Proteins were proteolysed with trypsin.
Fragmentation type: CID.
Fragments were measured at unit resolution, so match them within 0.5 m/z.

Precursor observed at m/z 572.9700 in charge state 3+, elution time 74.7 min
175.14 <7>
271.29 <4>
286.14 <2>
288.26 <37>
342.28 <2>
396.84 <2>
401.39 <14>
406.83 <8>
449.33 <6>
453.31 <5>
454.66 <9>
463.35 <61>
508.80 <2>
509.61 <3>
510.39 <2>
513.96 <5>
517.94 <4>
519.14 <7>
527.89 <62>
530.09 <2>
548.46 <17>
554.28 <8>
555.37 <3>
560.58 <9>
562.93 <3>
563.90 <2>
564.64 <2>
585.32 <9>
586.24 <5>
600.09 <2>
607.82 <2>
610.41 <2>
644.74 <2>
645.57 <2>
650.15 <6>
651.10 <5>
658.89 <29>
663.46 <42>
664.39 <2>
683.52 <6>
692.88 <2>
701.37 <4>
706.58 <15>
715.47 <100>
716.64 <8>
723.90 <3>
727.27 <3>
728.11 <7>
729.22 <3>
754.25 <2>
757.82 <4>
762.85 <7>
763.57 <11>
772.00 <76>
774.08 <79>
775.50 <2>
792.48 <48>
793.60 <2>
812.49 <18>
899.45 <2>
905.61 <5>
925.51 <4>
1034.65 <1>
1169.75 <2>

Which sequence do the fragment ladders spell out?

The precursor ion (m/z 572.9700, charge 3+) has a neutral mass of 1715.888 Da.

From a start of water plus a proton (19.018), the y ions read from the C-terminal end:
y1 175.14: +156.12 = R
y2 288.26: +113.12 = L/I
y3 401.39: +113.13 = L/I
y4 548.46: +147.07 = F
y5 663.46: +115.00 = D
y6 792.48: +129.02 = E
y7 905.61: +113.13 = L/I
y8 1034.65: +129.04 = E
Delta mass, final y ion to intact peptide (MH+): 682.25 = a gap, left open

In the b series, reading runs from the N-terminus and begins at a proton (1.007):
b? 554.28: +553.27 = a gap, left open
b? 683.52: +129.24 = E
b? 812.49: +128.97 = E
b? 925.51: +113.02 = L/I

Putting the steps together: [gap 553.27]EELEDFLLR. This is not a full sequence. I and L are not distinguished.

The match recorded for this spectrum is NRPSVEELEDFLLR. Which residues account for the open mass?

553.27 = NRPSV (calculated 553.297)
Its calculated mass is 1715.884 Da, and the precursor gives 1715.888.

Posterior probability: 0.99
Peak annotations: y1 (175.14) | y2 (288.26) | y3 (401.39) | y4 (548.46) | y5 (663.46) | y6 (792.48) | y7 (905.61) | y7++ (453.31) | y8 (1034.65) | y8++ (517.94) | y12++ (723.90) | b5 (554.28) | b6 (683.52) | b6++ (342.28) | b7 (812.49) | b7++ (406.83) | b8 (925.51) | b8++ (463.35) | b9++ (527.89) | b10++ (585.32) | b11++ (658.89) | b12++ (715.47) | b13++ (772.00) | y6-NH3 (775.50) | y8-H2O++ (508.80) | b12-H2O++ (706.58) | b8-H2O++ or b8-NH3++ (454.66) | b5 isotope (555.37) | y5 isotope (664.39) | y6 isotope (793.60)